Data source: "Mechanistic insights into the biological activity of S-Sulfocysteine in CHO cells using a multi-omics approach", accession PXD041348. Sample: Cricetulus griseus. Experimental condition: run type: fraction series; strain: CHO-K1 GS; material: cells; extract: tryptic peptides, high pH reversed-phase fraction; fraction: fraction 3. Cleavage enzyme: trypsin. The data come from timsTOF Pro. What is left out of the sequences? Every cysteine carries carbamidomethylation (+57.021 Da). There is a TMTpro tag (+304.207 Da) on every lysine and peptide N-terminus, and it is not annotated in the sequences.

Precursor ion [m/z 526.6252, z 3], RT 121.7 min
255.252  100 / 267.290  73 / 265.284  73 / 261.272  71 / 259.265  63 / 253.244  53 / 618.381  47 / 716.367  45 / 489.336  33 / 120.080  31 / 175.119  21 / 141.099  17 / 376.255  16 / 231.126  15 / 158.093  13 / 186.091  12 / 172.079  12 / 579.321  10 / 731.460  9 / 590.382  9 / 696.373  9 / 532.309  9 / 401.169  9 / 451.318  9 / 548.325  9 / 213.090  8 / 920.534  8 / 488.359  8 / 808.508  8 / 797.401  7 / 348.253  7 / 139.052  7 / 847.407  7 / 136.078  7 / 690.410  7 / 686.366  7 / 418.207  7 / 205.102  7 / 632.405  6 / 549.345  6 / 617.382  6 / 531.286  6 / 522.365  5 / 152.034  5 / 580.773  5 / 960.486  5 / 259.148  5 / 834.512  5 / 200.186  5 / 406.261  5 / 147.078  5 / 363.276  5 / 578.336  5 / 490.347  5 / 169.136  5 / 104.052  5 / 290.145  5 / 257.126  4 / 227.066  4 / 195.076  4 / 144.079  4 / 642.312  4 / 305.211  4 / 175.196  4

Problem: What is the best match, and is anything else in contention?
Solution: ALELMGQLQDR, 99%

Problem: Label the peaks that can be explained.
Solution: 104.05 M immonium; 158.09 y1-NH3; 175.12 y1; 290.15 y2; 305.21 tag ion; 348.25 a1; 376.26 b1; 418.21 y3; 489.34 b2; 531.29 y4; 590.38 a3; 618.38 b3; 642.31 y5-NH3; 716.37 y6; 731.46 b4; 847.41 y7; 960.49 y8